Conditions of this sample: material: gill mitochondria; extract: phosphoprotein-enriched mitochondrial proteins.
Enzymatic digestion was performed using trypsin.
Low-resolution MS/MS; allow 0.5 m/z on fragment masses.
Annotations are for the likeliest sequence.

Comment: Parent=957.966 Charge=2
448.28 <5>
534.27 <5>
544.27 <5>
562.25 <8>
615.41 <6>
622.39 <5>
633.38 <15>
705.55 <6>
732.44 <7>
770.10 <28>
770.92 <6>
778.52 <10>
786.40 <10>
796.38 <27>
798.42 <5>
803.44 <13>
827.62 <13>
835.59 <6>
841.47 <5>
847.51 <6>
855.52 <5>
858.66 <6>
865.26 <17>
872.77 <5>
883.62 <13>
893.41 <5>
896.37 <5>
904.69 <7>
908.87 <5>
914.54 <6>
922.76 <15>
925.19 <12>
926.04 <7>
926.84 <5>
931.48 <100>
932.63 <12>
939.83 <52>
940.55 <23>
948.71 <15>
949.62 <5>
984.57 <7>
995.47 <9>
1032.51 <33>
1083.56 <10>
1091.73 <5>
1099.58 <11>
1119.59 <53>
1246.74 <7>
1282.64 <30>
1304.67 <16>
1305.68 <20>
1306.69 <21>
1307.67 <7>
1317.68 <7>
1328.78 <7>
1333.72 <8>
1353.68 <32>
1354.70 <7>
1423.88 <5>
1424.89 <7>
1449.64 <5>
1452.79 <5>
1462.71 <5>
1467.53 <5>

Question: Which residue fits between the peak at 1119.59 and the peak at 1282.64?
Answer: gap=163.05; residue=tyrosine (Y); residue mass=163.06

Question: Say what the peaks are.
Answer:
  448.28 y3 +SWR
  705.55 y6 +GSL
  931.48 y8 +PE
  1032.51 y9 +T
  1119.59 y10 +S
  1282.64 y11 +Y
  1353.68 y12 +A
  1452.79 y13 +V
  562.25 b5
  633.38 b6 +A
  796.38 b7 +Y
  984.57 b9 +ST
  1354.70 b13
  615.41 b6-H2O
  778.52 b7-H2O
  1449.64 b14-H2O
  534.27 a5
  855.52 a8
  932.63 y8 isotope

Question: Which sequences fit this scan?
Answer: SDFLVAYSTPEGSLSWR, probability 99%